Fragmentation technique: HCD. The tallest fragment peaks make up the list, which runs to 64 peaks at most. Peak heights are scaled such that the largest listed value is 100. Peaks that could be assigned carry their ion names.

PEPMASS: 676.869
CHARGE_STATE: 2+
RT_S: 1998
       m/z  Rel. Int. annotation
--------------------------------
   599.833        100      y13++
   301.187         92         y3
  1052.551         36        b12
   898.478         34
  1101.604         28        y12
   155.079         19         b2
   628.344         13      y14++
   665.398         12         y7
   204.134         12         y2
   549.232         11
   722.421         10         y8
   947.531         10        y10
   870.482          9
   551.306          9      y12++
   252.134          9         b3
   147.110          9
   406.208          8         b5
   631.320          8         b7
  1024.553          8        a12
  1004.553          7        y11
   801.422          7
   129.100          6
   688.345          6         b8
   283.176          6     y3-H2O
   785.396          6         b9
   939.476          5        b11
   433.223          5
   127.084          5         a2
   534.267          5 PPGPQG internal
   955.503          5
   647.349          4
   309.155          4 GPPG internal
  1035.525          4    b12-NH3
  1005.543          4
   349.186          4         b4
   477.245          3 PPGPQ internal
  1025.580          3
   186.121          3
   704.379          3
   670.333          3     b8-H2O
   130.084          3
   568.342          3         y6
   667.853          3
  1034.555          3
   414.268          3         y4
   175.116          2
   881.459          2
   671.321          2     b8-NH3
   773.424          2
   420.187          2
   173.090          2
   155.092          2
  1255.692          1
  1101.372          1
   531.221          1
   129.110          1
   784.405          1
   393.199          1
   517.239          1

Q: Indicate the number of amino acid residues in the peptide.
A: Residue count: 15.

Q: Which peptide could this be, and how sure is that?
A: {"PGPPGPQGPPGLPGK": "99%"}

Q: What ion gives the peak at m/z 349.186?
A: The ion observed at m/z 349.186 is b4. It represents the first 4 residues (PGPP), charge 1+.

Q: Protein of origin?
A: Acetylcholinesterase collagenic tail peptide (COLQ, Q9Y215), residues 101 to 115.

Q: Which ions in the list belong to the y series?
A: y2, y3, y4, y6, y7, y8, y10, y11, y12, y13 and y14.

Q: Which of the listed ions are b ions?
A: b2, b3, b4, b5, b7, b8, b9, b11 and b12.